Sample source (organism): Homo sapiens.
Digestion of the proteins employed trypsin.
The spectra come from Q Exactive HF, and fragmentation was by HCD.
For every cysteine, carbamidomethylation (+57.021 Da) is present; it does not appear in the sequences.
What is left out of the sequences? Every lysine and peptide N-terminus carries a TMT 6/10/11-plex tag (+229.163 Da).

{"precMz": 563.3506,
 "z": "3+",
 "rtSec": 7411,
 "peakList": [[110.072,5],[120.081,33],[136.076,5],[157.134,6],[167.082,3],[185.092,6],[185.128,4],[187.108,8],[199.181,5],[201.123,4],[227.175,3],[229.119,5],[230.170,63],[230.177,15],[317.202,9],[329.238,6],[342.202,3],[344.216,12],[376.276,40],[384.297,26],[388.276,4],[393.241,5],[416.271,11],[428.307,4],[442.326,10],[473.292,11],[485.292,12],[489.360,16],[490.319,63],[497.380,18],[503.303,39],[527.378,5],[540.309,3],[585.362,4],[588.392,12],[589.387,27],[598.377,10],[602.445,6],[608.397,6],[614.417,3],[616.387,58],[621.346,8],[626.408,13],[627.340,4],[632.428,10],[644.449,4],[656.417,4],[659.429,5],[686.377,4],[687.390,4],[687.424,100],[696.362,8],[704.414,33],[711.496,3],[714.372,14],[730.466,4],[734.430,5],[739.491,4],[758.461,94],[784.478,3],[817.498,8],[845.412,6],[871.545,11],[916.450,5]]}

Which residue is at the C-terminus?
That is lysine (K).

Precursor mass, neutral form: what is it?
Taking the proton mass 1.00728 off the m/z and then multiplying by 3 gives 1687.030 Da.

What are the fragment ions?
376.28,y1+
490.32,y2+
589.39,y3+
704.41,y4+
817.50,y5+
317.20,b1+
416.27,b2+
503.30,b3+
616.39,b4+
687.42,b5+
758.46,b6+
871.55,b7+
473.29,y2-NH3+
687.39,y4-NH3+
485.29,b3-H2O+
598.38,b4-H2O+
388.28,a2+
588.39,a4+
659.43,a5+
730.47,a6+
157.13,internal-IA-CO
185.13,internal-IA
187.11,internal-VS
199.18,internal-LL-CO
201.12,internal-SI
227.18,internal-LL
229.12,internal-LD
342.20,internal-LLD
230.17,whole tag

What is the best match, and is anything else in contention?
SVSIAALLDVNK, probability 99%

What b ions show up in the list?
b1, b2, b3, b4, b5, b6 and b7.